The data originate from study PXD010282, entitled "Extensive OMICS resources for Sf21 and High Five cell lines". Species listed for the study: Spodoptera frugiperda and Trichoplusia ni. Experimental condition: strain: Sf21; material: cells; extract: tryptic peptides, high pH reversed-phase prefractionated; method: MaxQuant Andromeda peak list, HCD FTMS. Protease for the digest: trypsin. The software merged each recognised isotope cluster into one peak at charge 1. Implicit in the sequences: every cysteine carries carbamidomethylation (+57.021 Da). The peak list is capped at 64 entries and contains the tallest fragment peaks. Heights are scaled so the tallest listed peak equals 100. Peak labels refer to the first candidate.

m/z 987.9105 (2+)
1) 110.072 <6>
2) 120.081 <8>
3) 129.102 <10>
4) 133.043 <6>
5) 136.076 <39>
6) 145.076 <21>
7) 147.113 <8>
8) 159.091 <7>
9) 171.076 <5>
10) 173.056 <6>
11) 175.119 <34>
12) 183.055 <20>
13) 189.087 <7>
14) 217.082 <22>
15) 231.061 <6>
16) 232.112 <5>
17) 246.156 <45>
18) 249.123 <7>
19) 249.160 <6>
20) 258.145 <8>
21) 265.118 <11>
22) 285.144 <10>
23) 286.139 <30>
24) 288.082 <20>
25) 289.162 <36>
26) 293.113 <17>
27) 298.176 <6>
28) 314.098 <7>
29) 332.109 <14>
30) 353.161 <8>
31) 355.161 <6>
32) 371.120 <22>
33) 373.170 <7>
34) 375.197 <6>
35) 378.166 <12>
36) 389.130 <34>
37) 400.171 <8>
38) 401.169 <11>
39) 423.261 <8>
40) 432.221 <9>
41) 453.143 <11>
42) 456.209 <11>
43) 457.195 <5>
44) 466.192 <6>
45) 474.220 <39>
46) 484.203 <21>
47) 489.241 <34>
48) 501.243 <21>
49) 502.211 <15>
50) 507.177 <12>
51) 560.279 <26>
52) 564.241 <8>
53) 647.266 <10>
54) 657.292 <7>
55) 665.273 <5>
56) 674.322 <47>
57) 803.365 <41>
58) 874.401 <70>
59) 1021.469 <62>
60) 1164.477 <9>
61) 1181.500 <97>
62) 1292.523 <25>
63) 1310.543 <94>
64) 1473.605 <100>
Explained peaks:
175.12	y1 +R
246.16	y2 +A
375.20	y3 +E
432.22	y4 +G
489.24	y5 +G
560.28	y6 +A
674.32	y7 +N
803.37	y8 +E
874.40	y9 +A
1021.47	y10 +F
1181.50	y11 +C
1310.54	y12 +E
1473.61	y13 +Y
217.08	b2 +TD
332.11	b3 +D
389.13	b4 +G
502.21	b5 +L
665.27	b6 +Y
657.29	y7-NH3
1164.48	y11-NH3
1292.52	y12-H2O
314.10	b3-H2O
371.12	b4-H2O
484.20	b5-H2O
647.27	b6-H2O
189.09	a2
474.22	a5
173.06	int. DG
231.06	int. DD
265.12	int. YE-CO
286.14	int. DGL
288.08	int. DDG
293.11	int. YE
401.17	int. DDGL
453.14	int. YEC
120.08	F immonium
133.04	C(cam) immonium
136.08	Y immonium
Leading candidate: TDDGLYECFAENAGGEAR
Estimated probability: 99%
Modified residues: only the fixed ones | Explained intensity: 80% | Backbone bonds with an ion: 16 of 17